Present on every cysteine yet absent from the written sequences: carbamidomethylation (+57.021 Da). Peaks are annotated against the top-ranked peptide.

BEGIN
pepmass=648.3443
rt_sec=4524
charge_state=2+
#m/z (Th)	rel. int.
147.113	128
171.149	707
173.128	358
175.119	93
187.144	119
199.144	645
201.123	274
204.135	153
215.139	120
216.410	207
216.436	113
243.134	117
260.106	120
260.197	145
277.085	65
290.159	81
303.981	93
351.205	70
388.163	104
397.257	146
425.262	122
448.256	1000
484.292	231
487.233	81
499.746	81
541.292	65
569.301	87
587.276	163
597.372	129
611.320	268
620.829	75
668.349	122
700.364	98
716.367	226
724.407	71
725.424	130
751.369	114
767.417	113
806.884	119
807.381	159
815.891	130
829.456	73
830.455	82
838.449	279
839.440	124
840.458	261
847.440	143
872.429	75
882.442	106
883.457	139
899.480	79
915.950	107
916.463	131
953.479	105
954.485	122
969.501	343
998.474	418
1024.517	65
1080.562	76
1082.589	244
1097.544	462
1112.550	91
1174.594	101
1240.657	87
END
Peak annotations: y1 (147.113) | a2 (171.149) | b2 (199.144) | y2 (204.135) | y3 (351.205) | int(CNL) (388.163) | y4 (448.256) | int(VCNL) (487.233) | y8++ (499.746) | y5 (611.320) | b6-NH3 (668.349) | y6 (724.407) | y7 (838.449) | y8 (998.474) | y9 (1097.544)
Top candidate: VVVCNLYPFGK - 99%
Mods: only the fixed ones
Theoretical neutral mass: 1294.6744 Da
Intensity explained: 41%
Backbone bonds with an ion: 9 of 10
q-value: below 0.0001
Stretches of unproven order: none
Probable co-eluting peptide: ISIEM[Oxidation]NGTLEDQLSHLK, 3+, precursor 648.66. Ions: b2 (201.123) | y2 (260.197) | y3 (397.257) | y4 (484.292) | y5 (597.372) | y7 (840.458) | y8 (969.501) | y9 (1082.589) | y11 (1240.657)

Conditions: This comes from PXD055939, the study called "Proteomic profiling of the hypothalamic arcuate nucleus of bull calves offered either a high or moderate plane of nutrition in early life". Sample source (organism): Bos taurus. Sample conditions: material: hypothalamic arcuate nucleus. The protein sample was treated with trypsin for digestion. Acquisition details: instrument Q Exactive HF, fragmentation HCD.